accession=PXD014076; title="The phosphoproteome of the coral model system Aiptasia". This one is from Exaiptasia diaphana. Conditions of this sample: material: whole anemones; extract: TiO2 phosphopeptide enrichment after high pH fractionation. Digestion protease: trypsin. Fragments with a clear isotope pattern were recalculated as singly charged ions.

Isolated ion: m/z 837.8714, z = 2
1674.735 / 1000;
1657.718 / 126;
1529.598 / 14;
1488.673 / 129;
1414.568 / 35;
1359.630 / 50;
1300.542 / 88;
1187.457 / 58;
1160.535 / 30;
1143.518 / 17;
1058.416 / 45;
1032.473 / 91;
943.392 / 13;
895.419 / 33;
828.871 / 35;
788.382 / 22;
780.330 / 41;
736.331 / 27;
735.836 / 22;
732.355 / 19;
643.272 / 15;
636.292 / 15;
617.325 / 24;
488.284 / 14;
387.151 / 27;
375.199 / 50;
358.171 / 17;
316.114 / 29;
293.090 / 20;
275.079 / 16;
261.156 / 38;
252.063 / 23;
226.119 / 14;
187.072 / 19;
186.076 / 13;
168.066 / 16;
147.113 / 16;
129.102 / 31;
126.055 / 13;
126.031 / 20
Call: ADEAQQHYDEINNK, probability 0.99
PTMs: none; Calculated monoisotopic mass: 1673.7281 Da; Error: +0.1 ppm; Protein match: Tropomyosin (A0A913Y901); Protein's organism: Exaiptasia diaphana
Fragment ions:
129.102 y1-H2O
147.113 y1
187.072 b2
261.156 y2
316.114 b3
358.171 y3-NH3
375.199 y3
387.151 b4
488.284 y4
617.325 y5
636.292 y10-NH3++
643.272 b6
732.355 y6
735.836 y12-H2O++
736.331 y12-NH3++
780.330 b7
828.871 parent-H2O++
895.419 y7
943.392 b8
1032.473 y8
1058.416 b9
1143.518 y9-NH3
1160.535 y9
1187.457 b10
1300.542 b11
1359.630 y11
1488.673 y12
1674.735 parent